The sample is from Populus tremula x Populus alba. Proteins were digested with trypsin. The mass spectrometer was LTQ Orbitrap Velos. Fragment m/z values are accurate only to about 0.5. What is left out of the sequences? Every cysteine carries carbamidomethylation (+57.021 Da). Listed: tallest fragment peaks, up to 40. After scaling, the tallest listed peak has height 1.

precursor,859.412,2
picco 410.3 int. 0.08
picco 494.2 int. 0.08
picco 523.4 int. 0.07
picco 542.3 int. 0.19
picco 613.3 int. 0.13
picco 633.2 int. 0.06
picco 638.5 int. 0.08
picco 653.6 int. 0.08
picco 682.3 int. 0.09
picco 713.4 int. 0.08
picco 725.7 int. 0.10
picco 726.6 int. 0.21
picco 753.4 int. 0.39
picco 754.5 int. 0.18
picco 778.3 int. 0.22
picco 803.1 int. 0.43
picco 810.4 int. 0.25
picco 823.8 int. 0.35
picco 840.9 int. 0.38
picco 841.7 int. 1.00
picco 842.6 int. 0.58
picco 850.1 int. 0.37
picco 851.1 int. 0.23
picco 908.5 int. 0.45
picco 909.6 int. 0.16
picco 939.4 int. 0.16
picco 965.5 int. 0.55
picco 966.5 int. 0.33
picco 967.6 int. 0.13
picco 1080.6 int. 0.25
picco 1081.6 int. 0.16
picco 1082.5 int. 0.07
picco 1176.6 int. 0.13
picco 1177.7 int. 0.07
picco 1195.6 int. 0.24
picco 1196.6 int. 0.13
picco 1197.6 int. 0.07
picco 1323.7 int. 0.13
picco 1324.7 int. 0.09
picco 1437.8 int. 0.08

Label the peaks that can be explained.
* 542.3 = y4
* 908.5 = y8
* 965.5 = y9 +G
* 1080.6 = y10 +D
* 1195.6 = y11 +D
* 803.1 = y15(2+)
* 523.4 = b5
* 638.5 = b6 +D
* 753.4 = b7 +D
* 810.4 = b8 +G
* 1176.6 = b12
* 1323.7 = y12 or b13
* 850.1 = prec-H2O(2+)
* 754.5 = b7 13C
* 909.6 = y8 13C
* 966.5 = y9 13C
* 1081.6 = y10 13C
* 1196.6 = y11 13C

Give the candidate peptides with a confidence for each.
#1 LPALQDDGPPGDFYGR (0.99)

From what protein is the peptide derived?
RNA helicase (POPTR_005G000500, B9N3Z4, Populus trichocarpa), residues 659 to 674; number of other genes with the same peptide: 2.